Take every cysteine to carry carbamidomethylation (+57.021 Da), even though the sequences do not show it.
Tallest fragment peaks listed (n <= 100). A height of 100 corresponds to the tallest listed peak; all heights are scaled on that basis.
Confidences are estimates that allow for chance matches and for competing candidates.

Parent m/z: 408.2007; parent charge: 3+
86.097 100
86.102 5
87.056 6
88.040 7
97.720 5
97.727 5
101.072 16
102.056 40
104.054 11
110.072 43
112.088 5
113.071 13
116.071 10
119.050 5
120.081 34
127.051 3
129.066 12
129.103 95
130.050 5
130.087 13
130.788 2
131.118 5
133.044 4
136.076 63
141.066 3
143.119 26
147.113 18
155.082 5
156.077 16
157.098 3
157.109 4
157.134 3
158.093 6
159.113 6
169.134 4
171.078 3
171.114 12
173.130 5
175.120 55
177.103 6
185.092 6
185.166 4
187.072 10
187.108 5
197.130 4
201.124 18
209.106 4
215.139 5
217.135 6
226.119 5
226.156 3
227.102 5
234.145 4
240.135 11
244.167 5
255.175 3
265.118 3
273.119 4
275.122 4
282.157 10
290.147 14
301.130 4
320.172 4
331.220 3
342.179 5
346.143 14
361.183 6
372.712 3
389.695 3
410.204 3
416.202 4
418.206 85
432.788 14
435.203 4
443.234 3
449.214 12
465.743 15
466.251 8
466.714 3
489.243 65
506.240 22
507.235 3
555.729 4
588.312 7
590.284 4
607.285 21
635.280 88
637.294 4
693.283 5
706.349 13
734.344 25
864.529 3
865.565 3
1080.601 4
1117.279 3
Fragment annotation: Imm-D 88.040; Imm-E 102.056; Imm-R-NH3 112.088; Imm-Y 136.076; y1-H2O 157.109; y1-NH3 158.093; y1 175.120; y2-NH3 273.119; y2 290.147; b2 320.172; y3 361.183; y4 418.206; b3 449.214; y5 489.243; b4 506.240; y6 588.312; a5 607.285; b5 635.280; a6 706.349; b6 734.344
Putative peptide: RYEGEVAGADR
Confidence in the match: secure, 99%
Chemical formula: C50H79N17O19; Calculated monoisotopic mass: 1221.5738 Da; Share of listed intensity explained: 43%; Cleavages seen: 9 of 10; Protein: 14-3-3 domain-containing protein (NEMVEDRAFT_v1g184113, A7S0E0); Specificity: one end was not made by the enzyme

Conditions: Material from Nematostella vectensis was analysed. The sample: material: whole polyps (3 females pooled); strain: North Carolina population; treatment: control (20 °C, normal conditions). Enzyme: trypsin. Fragmentation was carried out by HCD, with Q Exactive as the instrument.